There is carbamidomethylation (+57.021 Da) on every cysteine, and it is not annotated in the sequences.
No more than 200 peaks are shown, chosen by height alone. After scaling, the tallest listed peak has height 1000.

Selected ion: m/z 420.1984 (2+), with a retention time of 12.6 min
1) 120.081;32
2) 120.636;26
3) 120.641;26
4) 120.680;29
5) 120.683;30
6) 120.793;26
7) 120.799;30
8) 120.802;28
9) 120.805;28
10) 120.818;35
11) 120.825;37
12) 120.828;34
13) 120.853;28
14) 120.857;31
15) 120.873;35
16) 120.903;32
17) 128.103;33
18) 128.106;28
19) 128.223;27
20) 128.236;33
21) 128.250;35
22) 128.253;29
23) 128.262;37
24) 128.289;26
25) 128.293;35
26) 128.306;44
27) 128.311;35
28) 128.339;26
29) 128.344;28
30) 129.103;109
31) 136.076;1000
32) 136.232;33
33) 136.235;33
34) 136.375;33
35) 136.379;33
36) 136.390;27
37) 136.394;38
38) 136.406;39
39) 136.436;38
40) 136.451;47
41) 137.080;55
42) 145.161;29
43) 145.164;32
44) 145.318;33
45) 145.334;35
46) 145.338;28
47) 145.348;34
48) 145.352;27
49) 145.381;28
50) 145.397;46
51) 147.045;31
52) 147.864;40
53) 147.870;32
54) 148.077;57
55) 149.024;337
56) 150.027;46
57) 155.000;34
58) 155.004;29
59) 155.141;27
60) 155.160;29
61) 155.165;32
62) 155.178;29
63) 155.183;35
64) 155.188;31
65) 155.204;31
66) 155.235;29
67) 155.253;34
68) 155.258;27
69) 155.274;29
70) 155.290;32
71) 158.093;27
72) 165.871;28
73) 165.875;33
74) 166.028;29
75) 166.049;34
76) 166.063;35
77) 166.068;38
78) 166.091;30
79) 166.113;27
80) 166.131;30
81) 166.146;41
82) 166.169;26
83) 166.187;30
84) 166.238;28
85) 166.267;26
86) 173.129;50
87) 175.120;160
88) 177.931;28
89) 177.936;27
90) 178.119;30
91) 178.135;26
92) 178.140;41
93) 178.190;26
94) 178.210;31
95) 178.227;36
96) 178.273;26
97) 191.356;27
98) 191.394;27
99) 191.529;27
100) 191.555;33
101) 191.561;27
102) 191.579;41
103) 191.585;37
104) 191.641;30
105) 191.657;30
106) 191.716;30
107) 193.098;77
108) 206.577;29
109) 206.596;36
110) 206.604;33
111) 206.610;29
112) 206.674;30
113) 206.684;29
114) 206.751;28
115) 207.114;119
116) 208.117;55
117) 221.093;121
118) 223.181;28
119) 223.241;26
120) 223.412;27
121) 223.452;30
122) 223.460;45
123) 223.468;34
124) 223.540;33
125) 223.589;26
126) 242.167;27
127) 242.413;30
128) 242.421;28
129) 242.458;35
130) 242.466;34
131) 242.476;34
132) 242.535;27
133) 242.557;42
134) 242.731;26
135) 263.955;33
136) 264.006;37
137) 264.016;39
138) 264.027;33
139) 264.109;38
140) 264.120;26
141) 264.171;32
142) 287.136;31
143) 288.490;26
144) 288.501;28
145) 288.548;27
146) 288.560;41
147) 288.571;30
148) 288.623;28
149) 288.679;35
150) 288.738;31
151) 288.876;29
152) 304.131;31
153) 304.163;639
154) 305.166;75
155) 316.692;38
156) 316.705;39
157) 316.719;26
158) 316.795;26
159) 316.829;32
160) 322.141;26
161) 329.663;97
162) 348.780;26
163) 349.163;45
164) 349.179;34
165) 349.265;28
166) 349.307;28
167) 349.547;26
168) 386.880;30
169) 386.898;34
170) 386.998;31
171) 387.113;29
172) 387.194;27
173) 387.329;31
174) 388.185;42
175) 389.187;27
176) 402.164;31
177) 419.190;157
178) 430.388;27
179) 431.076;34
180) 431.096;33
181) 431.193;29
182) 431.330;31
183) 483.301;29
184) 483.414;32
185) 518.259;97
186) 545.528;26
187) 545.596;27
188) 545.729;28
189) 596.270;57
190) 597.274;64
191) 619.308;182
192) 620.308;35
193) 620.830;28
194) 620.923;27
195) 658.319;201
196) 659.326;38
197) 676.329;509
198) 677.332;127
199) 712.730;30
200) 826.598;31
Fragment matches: y1 (175.120) | y2 (304.163) | y4 (518.259) | y5 (619.308) | y6 (676.329) | b2 (221.093) | b3 (322.141) | y1-NH3 (158.093) | y2-NH3 (287.136) | y3-NH3 (402.164) | y6-H2O (658.319) | y6-H2O++ (329.663) | b3-H2O (304.131) | a2 (193.098) | Imm-Y (136.076) | y2 M+1 (305.166) | y5 M+1 (620.308) | y6-H2O M+1 (659.326) | y6 M+1 (677.332)
Proposed peptide: YGTVDER
Probability correct: 98%
Elemental formula: C35H54N10O14
Mass error: +0.2 ppm
Share of listed intensity explained: 35%
Bonds covered: 5 of 6
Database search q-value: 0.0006
Measured neutral mass: 838.382 Da
Order not shown by the fragments: V4-D5

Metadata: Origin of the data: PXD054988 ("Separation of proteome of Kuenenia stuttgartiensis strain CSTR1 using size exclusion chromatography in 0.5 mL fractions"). The sample originates from Candidatus Kuenenia stuttgartensis. The sample: run type: fraction series; strain: CSTR1; material: cell extract; extract: size exclusion fraction F3 (0.5 mL); fraction: F3. Proteolysis was carried out with trypsin. The instrument in this experiment was Orbitrap Fusion; ions were fragmented by HCD.